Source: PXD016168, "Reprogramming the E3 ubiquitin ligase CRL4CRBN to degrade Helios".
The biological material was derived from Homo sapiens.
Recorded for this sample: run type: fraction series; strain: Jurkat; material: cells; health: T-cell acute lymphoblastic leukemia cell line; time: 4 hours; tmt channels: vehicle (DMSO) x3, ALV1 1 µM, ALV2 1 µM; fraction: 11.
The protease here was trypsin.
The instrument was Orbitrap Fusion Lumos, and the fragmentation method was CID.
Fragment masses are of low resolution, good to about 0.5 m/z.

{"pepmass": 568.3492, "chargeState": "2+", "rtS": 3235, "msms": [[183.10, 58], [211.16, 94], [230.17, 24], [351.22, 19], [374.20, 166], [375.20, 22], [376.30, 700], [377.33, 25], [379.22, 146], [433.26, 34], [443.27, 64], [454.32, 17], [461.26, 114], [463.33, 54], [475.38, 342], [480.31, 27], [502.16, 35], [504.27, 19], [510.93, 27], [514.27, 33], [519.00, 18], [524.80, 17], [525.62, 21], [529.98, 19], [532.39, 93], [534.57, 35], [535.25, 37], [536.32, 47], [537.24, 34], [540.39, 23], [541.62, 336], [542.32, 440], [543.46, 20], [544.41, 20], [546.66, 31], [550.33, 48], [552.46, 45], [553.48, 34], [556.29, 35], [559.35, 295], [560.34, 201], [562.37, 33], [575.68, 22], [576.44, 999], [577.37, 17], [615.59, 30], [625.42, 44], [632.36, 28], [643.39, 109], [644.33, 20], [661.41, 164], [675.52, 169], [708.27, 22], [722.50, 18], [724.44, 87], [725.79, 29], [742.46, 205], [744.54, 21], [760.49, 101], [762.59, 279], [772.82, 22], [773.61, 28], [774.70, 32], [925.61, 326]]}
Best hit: PLYSVTVK(+229.16) (prob. 0.99)
Theoretical neutral mass: 1134.6852 Da
Precursor error: -1.1 ppm
Backbone bonds with an ion: 6 of 7
Protein: Ubiquitin carboxyl-terminal hydrolase 14 (USP14, P54578)
Position in protein: 2-9
Taxon: Homo sapiens
Annotated peaks: y3 = 576.44 | y1 = 376.30 | b5-18 = 542.32 | y2 = 475.38 | y6 = 925.61 | p-18^2 = 559.35 | y5 = 762.59 | b7-18 = 742.46 | y4 = 675.52 | b3 = 374.20 | b6 = 661.41 | b4 = 461.26 | b6-18 = 643.39 | b7 = 760.49 | b2 = 211.16 | a5 = 532.39 | b4-18 = 443.27 | a2 = 183.10 | y6^2 = 463.33 | a4 = 433.26 | y1 13C = 377.33 | b3 13C = 375.20 | y5-18 = 744.54 | b6-18 13C = 644.33 | b5-18 13C = 543.46 | y3 13C = 577.37